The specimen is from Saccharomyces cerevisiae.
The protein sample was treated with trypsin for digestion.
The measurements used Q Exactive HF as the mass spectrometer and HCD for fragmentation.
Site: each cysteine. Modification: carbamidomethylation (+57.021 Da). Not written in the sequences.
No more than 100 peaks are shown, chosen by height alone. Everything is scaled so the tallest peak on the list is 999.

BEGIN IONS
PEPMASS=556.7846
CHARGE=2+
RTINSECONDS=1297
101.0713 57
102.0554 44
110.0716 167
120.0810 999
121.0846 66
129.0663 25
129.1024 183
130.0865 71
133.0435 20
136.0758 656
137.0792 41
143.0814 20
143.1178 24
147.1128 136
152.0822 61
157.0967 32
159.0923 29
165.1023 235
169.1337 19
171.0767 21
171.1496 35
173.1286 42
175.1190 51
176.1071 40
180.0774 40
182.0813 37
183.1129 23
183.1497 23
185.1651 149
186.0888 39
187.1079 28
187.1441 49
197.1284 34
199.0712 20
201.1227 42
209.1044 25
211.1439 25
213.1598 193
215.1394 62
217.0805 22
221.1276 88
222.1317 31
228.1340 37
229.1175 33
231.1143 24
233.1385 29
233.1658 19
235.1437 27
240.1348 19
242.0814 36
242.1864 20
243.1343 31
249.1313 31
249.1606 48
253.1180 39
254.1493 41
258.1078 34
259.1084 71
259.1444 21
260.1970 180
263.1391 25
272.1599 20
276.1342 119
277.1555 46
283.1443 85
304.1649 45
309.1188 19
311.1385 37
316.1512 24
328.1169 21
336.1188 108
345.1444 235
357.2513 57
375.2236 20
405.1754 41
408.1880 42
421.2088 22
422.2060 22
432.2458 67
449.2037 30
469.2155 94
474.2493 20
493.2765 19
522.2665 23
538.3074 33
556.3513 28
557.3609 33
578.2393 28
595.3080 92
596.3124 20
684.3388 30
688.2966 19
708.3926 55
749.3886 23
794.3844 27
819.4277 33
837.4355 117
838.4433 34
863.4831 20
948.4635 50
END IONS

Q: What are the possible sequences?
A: FQELYGDIK (prob. 0.99)

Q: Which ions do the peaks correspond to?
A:
- immonium Q, 101.0713
- immonium E, 102.0554
- immonium F, 120.0810
- immonium F isotope, 121.0846
- y1-H2O, 129.1024
- y1-NH3, 130.0865
- immonium Y, 136.0758
- immonium Y isotope, 137.0792
- y1, 147.1128
- internal-DI-CO, 201.1227
- internal-EL-CO, 215.1394
- internal-DI, 229.1175
- y2-H2O, 242.1864
- internal-EL, 243.1343
- internal-LY-CO, 249.1606
- internal-QE, 258.1078
- b2-NH3, 259.1084
- y2, 260.1970
- b2, 276.1342
- internal-LY, 277.1555
- internal-YGD, 336.1188
- y3, 375.2236
- b3, 405.1754
- y4, 432.2458
- internal-LYGD, 449.2037
- y8-H2O^2, 474.2493
- y5, 595.3080
- y5 isotope, 596.3124
- y6, 708.3926
- y7-H2O, 819.4277
- y7, 837.4355
- y7 isotope, 838.4433

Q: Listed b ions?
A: b2 and b3.

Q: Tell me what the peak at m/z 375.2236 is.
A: m/z 375.2236 is y3: the last 3 residues (DIK), charge 1+.

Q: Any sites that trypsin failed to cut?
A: The peptide contains none.